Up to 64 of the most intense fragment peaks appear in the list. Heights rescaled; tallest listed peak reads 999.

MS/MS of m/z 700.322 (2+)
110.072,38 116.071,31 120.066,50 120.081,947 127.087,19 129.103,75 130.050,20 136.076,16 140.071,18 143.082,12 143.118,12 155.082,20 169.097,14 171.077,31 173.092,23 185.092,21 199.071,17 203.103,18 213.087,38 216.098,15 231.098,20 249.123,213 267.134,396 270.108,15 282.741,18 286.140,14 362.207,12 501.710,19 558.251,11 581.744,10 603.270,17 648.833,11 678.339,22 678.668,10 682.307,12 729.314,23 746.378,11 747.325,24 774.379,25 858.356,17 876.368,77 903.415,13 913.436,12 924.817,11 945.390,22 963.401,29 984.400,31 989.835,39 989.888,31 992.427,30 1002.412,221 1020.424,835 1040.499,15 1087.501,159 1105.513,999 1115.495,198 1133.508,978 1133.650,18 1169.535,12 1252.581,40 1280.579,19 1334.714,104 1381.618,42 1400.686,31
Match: ETESRGSESGIFT (prob. 99%)
Chemical formula: C57H90N16O25
Calculated mass: 1398.6263 Da
Intensity explained: 84%
Bonds covered: 9 of 12
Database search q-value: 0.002
Protein's organism: Homo sapiens
Precursor neutral mass: 1398.629 Da
Order taken from the database: E1-T2, S4-R5, G6-S7
Marked peaks: a11 = 1105.513; b11 = 1133.508; immonium F = 120.081; b10 = 1020.424; y2 = 267.134; b10-H2O = 1002.412; y2-H2O = 249.123; b11-H2O = 1115.495; b8 = 876.368; y1 = 120.066; y12-H2O = 1252.581; b2-H2O = 213.087; a10 = 992.427; b9 = 963.401; b7 = 747.325; b7-H2O = 729.314; b9-H2O = 945.390; b2 = 231.098; b12 = 1280.579; b10-H2O++ = 501.710; a2 = 203.103; b8-H2O = 858.356; b5 = 603.270; y10 = 1040.499; y3-H2O = 362.207; y11 = 1169.535; b11-H2O++ = 558.251

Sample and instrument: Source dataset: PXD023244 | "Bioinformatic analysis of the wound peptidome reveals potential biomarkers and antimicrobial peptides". The material is from Homo sapiens. No enzymatic digestion preceded the measurement of these peptides.